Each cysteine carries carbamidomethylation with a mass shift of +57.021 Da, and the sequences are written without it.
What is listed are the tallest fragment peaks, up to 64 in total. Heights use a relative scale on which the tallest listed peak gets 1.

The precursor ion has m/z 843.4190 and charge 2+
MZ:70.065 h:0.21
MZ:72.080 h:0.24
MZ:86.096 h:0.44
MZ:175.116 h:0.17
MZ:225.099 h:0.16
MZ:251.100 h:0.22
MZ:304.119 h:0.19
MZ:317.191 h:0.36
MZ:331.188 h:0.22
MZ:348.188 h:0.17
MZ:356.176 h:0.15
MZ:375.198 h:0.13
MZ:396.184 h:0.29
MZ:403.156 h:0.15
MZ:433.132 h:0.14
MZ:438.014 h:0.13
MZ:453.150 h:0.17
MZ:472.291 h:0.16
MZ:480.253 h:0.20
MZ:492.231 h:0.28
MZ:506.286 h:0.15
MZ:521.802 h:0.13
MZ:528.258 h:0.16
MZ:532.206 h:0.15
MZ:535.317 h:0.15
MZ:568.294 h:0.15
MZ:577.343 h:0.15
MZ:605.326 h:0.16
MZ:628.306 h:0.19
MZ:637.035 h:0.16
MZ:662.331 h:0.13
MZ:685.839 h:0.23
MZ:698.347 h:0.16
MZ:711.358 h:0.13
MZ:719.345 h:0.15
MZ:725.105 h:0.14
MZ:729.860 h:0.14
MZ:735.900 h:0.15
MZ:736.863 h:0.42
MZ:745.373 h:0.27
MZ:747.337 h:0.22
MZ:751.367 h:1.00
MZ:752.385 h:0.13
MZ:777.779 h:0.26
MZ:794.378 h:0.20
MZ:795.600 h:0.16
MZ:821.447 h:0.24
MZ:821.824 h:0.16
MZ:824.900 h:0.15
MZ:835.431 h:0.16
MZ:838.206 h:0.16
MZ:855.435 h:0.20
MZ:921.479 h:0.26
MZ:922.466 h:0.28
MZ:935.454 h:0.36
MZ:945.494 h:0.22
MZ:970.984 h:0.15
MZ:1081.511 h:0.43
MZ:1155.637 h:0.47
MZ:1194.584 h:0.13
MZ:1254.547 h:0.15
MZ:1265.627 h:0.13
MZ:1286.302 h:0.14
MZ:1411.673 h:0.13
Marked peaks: 70.065 = imm(P), 86.096 = imm(L/I), 175.116 = y1, 317.191 = y3, 348.188 = int(YAL), 480.253 = y4, 605.326 = b6, 747.337 = b7-18, 751.367 = y7, 921.479 = y9, 935.454 = b9, 1081.511 = y10, 1194.584 = y11, 1265.627 = y12, 1411.673 = y13-17
Best hit: LGSYALCGLPSSYAAR
Chance of being right: 99%
Modified residues: only the fixed ones | Chemical formula: C74H116N20O23S | Theoretical neutral mass: 1684.8243 Da | Matched intensity: 32% | Bonds covered: 8 of 15 | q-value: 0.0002

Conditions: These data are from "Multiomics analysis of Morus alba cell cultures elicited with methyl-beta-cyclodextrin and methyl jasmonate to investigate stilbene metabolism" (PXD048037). The sample originates from Morus alba. Sample conditions: material: suspension culture cells; extract: total protein, phenol extraction, tryptic digest. Digest: trypsin. The instrument in this experiment was 6550 iFunnel Q-TOF LC/MS; ions were fragmented by CID.